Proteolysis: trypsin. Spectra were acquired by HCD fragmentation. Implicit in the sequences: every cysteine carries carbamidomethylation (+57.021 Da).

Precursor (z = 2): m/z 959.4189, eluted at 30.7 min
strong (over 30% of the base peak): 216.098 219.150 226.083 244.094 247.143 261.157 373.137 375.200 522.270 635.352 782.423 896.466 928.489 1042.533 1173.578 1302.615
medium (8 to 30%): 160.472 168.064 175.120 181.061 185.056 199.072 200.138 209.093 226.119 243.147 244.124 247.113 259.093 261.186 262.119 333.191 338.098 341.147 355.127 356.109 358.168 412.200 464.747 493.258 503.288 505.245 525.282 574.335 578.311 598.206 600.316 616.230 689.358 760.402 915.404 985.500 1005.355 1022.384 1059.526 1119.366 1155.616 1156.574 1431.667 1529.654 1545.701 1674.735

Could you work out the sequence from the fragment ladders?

The precursor ion (m/z 959.4189, charge 2+) has a neutral mass of 1916.823 Da.

In the y series, reading runs from the C-terminus and begins at water plus a proton (19.018):
y2 261.157: +242.139 = a gap that fits E + L/I, or K + N (order open)
y3 375.200: +114.043 = N
y4 522.270: +147.070 = F
y5 635.352: +113.082 = L/I
y6 782.423: +147.071 = F
y7 896.466: +114.043 = N
y8 1059.526: +163.060 = Y
y9 1173.578: +114.052 = N
y10 1302.615: +129.037 = E
y11 1431.667: +129.052 = E
y12 1545.701: +114.034 = N
y13 1674.735: +129.034 = E
The last y ion falls 243.10 short of MH+, which corresponds to a gap that fits D + Q, or E + N, or G + W (order open)

With a proton (1.007) as the starting point, the b ladder from the N-terminus reads:
b2 244.094: +243.087 = a gap that fits D + Q, or E + N, or G + W (order open)
b3 373.137: +129.043 = E
b5 616.230: +243.093 = a gap that fits D + Q, or E + N, or G + W (order open)
b ion 1022.384: +406.154 = a stretch of undetermined residues

Combined: <243.087>ENEENYNFLFN<242.139>. These steps give only the mass of each gap. Leu and Ile weigh the same, so both are written L.

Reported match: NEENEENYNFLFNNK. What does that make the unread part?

Gap 243.087 -> NE (243.086)
Gap 242.139 -> NK (242.138)
The peptide's calculated mass is 1916.818 Da.

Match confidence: very strong
Interpreted peaks:
261.16 → y2 +NK
375.20 → y3 +N
522.27 → y4 +F
635.35 → y5 +L
782.42 → y6 +F
896.47 → y7 +N
1059.53 → y8 +Y
1173.58 → y9 +N
1302.62 → y10 +E
1431.67 → y11 +E
1545.70 → y12 +N
1674.74 → y13 +E
244.09 → b2 +NE
373.14 → b3 +E
616.23 → b5 +NE
1022.38 → b8 +ENY
243.15 → y2-H2O
505.25 → y4-NH3
226.08 → b2-H2O
355.13 → b3-H2O
356.11 → b3-NH3
598.21 → b5-H2O
1005.36 → b8-NH3
216.10 → a2
259.09 → int. EE
262.12 → int. NF